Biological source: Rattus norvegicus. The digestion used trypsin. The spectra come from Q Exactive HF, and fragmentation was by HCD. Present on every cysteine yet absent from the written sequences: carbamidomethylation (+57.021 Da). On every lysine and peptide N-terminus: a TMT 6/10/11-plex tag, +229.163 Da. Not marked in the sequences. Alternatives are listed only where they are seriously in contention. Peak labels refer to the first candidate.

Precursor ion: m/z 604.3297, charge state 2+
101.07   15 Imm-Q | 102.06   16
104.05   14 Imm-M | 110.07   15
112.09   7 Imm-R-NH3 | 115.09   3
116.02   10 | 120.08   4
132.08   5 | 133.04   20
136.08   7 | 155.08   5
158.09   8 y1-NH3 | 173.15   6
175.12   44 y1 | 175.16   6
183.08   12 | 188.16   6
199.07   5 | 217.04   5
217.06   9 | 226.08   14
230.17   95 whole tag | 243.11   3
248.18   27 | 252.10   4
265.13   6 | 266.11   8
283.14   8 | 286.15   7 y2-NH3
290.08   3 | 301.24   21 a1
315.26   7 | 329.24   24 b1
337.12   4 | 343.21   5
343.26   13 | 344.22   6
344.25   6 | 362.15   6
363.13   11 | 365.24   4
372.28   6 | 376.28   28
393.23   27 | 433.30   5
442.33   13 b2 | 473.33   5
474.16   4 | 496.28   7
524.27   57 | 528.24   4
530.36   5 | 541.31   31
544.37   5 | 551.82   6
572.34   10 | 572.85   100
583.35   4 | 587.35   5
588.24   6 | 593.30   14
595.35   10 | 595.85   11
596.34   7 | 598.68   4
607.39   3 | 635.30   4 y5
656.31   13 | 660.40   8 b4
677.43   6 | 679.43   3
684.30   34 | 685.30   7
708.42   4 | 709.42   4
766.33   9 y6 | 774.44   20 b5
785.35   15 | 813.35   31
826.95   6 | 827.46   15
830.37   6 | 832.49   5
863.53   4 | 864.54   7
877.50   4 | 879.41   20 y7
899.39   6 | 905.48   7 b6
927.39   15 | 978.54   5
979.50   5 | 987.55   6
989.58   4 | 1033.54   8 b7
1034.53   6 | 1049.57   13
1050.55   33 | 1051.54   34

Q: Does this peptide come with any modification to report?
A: No.

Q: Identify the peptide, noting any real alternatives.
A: VLMSNMQR (99%)

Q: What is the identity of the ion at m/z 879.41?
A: It is y7 at m/z 879.41: the last 7 residues (LMSNMQR), charge 1+.